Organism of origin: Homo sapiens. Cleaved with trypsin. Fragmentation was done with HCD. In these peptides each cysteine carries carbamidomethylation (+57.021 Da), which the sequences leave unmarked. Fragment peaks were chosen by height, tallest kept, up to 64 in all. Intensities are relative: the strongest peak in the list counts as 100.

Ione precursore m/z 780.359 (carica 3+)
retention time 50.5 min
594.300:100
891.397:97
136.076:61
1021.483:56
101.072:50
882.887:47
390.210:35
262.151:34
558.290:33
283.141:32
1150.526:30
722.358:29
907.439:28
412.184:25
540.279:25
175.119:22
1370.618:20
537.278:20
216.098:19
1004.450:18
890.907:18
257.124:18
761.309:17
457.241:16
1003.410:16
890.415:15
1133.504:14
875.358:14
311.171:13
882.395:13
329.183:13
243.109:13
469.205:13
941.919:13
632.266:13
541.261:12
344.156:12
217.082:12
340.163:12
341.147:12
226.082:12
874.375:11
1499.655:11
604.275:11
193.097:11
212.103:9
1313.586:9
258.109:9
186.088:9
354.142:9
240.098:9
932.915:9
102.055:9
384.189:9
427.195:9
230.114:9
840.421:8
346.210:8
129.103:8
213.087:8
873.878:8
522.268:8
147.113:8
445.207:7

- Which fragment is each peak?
  175.119 [y1] | 262.151 [y2] | 390.210 [y3] | 537.278 [y4] | 594.300 [y5] | 722.358 [y6] | 907.439 [y8] | 1021.483 [y9] | 1150.526 [y10] | 1313.586 [y11] | 1370.618 [y12] | 1499.655 [y13] | 891.397 [y16²⁺] | 941.919 [y17²⁺] | 329.183 [b3] | 457.241 [b4] | 558.290 [b5] | 840.421 [b8] | 890.415 [y8-NH3] | 1004.450 [y9-NH3] | 1133.504 [y10-NH3] | 882.395 [y16-H2O²⁺] | 882.887 [y16-NH3²⁺] | 932.915 [y17-H2O²⁺] | 311.171 [b3-H2O] | 540.279 [b5-H2O] | 541.261 [b5-NH3] | 186.088 [int GQ] | 212.103 [int QT-H2O] | 216.098 [int SQ] | 230.114 [int QT] | 240.098 [int QE-H2O] | 243.109 [int NQ] | 257.124 [int QQ] | 258.109 [int QE] | 283.141 [int PGQ] | 344.156 [int SQQ] | 384.189 [int QTPG] | 412.184 [int PGQE] | 445.207 [int SQQT] | 469.205 [int PGQEG] | 632.266 [int PGQEGY] | 101.072 [imm. Q] | 102.055 [imm. E] | 136.076 [imm. Y]

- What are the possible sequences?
  LSQQTPGQEGYQ[+0.9840]NQGQGFQSR [99%]